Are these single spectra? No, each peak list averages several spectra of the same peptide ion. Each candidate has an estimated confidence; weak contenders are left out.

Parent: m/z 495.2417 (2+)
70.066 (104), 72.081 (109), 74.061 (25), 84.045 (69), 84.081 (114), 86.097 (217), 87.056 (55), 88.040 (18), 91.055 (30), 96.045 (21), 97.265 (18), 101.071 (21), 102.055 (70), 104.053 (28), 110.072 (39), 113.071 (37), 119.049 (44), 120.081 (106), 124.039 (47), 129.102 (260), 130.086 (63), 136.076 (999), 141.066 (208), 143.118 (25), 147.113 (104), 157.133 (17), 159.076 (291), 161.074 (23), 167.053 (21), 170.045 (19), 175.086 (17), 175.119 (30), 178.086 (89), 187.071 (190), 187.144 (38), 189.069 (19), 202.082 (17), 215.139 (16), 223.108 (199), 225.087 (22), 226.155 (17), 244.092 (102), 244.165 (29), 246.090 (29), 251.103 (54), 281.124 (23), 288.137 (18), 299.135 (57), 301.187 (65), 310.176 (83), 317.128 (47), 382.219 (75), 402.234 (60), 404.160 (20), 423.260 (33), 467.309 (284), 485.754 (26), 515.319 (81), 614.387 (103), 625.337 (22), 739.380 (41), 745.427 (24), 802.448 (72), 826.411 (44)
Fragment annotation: {"y1+ +K": 147.11, "y2+ +Y": 310.18, "y3+ +L": 423.26, "y5+ +MA": 625.34, "y6+ +N": 739.38, "y7+ +S": 826.41, "b2+ +YS": 251.10, "y1-H2O+": 129.10, "y1-NH3+": 130.09, "a2+": 223.11, "internal NMA": 317.13, "internal SNMA": 404.16, "immonium K-NH3": 84.08, "immonium L/I": 86.10, "immonium N": 87.06, "immonium M": 104.05, "immonium Y": 136.08}
Best hit: YSNMALYK, probability 99%
PTMs: none | Formula: C45H68N10O13S | Monoisotopic mass: 988.4688 Da | Bonds covered: 6 of 7 | Residues whose order the peaks leave open: M4-A5

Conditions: Derived from Escherichia coli. Fragmentation | HCD.